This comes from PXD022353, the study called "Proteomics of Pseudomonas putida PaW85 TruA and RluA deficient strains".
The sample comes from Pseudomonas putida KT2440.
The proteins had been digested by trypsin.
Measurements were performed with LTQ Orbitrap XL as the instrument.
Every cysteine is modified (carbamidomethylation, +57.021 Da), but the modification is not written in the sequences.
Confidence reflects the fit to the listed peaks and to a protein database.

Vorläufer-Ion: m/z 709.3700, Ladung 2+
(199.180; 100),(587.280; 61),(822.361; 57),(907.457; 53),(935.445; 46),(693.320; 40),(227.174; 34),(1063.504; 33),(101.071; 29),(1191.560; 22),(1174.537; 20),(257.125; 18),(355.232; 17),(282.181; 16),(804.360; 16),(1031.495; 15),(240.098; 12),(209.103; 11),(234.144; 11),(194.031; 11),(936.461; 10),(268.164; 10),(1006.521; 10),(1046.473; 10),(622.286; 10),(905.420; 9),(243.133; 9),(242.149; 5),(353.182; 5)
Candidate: IIQQLEAEQMSK
Estimated confidence: 50%
Alternatives: IIQQIEAEQMSK [50%]
Mass alone cannot separate the I and L versions.
Observed mass: 1416.725 Da
Ion assignments (top candidate):
199.180 → a2
587.280 → y10-H2O^2+
822.361 → y7
935.445 → y8
693.320 → y6
227.174 → b2
1063.504 → y9
101.071 → imm Q
1191.560 → y10
1174.537 → y10-NH3
257.125 → internal QQ
355.232 → b3
234.144 → y2
1046.473 → y9-NH3
622.286 → y5
243.133 → internal LE
242.149 → internal IQ